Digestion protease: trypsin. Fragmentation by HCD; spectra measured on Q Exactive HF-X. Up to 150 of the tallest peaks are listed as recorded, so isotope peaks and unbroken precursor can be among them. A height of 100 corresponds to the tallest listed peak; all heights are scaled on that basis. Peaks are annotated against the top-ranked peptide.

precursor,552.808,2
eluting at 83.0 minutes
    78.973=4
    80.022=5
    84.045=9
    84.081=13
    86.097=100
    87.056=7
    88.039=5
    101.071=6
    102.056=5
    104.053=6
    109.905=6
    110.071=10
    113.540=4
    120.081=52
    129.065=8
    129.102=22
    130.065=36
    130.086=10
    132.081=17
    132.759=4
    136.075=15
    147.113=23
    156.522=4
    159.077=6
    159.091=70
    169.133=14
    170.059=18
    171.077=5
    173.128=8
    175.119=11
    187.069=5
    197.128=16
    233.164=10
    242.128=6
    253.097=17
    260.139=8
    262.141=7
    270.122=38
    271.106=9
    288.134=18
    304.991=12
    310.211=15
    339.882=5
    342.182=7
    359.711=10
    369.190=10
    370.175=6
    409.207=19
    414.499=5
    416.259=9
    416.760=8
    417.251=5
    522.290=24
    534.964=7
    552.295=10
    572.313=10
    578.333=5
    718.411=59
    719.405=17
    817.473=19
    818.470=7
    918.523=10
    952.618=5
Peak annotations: {"147.113": "y1+", "262.141": "y2+", "409.207": "y3+", "522.290": "y4+", "718.411": "y6+", "359.711": "y6++", "817.473": "y7+", "918.523": "y8+", "288.134": "b2+", "129.102": "y1-H2O+", "130.086": "y1-NH3+", "270.122": "b2-H2O+", "369.190": "b3-H2O+", "260.139": "a2+", "169.133": "internal VP-CO", "197.128": "internal VP", "310.211": "internal PVL", "84.081": "K-NH3 immonium", "86.097": "L/I immonium", "88.039": "D immonium", "120.081": "F immonium", "159.091": "W immonium", "818.470": "y7+ iso1"}
First choice: WTVPVLFDK - firm
Bond coverage: 7 of 8
Neutral mass: 1103.601 Da